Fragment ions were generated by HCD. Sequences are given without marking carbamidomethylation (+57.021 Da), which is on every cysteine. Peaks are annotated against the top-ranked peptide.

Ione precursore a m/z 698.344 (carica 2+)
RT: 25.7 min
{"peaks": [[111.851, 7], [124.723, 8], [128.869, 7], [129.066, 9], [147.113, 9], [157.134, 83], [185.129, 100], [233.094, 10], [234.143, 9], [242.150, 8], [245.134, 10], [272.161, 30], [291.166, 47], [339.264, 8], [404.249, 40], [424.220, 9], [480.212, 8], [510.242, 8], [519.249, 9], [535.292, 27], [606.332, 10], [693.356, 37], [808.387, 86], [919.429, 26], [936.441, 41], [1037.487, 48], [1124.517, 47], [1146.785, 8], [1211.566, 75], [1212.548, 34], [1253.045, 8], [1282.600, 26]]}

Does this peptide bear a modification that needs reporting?
No.

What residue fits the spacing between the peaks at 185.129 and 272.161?
gap=87.032; residue=serine (S); residue mass=87.032

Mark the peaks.
147.113: y_1; 234.143: y_2; 291.166: y_3; 404.249: y_4; 535.292: y_5; 606.332: y_6; 693.356: y_7; 808.387: y_8; 936.441: y_9; 1037.487: y_10; 519.249: y_10²⁺; 1124.517: y_11; 1211.566: y_12; 1282.600: y_13; 185.129: b_2; 272.161: b_3; 919.429: y_9-NH3; 510.242: y_10-H2O²⁺; 157.134: a_2

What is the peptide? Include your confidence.
LASSTQDSAMLGSK, very strong